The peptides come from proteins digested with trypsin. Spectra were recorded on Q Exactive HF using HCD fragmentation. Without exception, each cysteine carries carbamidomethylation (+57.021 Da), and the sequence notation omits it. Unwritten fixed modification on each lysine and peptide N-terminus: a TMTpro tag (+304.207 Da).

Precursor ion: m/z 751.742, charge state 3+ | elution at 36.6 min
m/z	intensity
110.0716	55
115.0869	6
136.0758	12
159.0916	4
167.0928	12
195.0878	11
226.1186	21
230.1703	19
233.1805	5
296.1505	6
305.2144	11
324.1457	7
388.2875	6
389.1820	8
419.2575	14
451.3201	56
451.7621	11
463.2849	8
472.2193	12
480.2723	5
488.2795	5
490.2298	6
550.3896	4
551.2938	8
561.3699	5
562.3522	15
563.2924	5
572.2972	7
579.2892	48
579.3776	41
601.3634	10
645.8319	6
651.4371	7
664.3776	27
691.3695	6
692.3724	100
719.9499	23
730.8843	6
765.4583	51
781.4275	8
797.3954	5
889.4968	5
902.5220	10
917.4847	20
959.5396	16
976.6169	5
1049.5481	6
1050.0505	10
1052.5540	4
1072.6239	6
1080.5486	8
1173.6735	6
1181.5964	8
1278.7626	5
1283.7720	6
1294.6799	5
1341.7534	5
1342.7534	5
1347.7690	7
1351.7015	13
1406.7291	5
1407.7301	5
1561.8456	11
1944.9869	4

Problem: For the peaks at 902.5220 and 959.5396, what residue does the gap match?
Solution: The residue mass of glycine (G) is 57.0215, which matches the gap of 57.0176.

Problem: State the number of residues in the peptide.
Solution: 13 residues long.

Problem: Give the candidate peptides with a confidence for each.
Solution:
- NCIPQYTLGHWQK, 99%

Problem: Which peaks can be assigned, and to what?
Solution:
110.0716 Imm-H
136.0758 Imm-Y
159.0916 Imm-W
167.0928 internal-GH-CO
195.0878 internal-GH
226.1186 internal-PQ
296.1505 internal-HW-CO
305.2144 whole tag
324.1457 internal-HW
389.1820 internal-PQY
419.2575 b1
451.3201 y1
451.7621 y4++
480.2723 y5++
490.2298 internal-PQYT
551.2938 a2
561.3699 y2-H2O
562.3522 y2-NH3
579.2892 b2
579.3776 y2
664.3776 a3
692.3724 b3
765.4583 y3
781.4275 y10++
902.5220 y4
917.4847 b5
959.5396 y5
1052.5540 a6
1072.6239 y6
1080.5486 b6
1173.6735 y7
1181.5964 b7
1294.6799 b8
1351.7015 b9
1561.8456 y10